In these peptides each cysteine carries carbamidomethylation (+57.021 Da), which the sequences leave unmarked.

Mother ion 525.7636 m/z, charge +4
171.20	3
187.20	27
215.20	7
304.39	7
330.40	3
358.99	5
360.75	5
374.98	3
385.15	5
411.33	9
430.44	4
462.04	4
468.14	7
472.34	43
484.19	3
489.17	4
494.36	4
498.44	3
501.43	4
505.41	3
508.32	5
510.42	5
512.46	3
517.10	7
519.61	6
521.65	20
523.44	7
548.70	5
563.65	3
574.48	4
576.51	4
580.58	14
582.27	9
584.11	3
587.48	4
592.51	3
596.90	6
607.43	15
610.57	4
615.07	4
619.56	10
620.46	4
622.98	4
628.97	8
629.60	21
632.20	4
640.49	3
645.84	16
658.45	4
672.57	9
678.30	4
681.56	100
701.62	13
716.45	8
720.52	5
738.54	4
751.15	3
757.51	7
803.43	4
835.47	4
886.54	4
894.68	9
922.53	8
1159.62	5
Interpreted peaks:
681.56,b7-H2O or b13-H2O^2
521.65,p-H2O^4
607.43,y5
701.62,y12^2
411.33,y3
582.27,b6-H2O
894.68,y16^2
922.53,y8
510.42,y4
720.52,y6
576.51,y10^2
835.47,y7
751.15,y13^2
Putative peptide: QSPGDDVYSTKSDLPVHVR
Confidence in the match: 99%
Other possibilities: none in contention
Formula: C90H142N26O32 | Error: -1.5 ppm | Explained intensity: 38% | Backbone bonds with an ion: 10 of 18 | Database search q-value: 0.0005 | Protein: Centrosomal protein of 170 kDa protein B isoform X1 (CEP170B, A0ABM5FBR9) | Residues: 334-352

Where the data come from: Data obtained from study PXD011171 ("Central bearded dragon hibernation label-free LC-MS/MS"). The sample was sourced from Pogona vitticeps. Protease: trypsin. The measurements were made on Orbitrap Fusion Lumos. The fragment scans are low resolution (about ±0.5 m/z).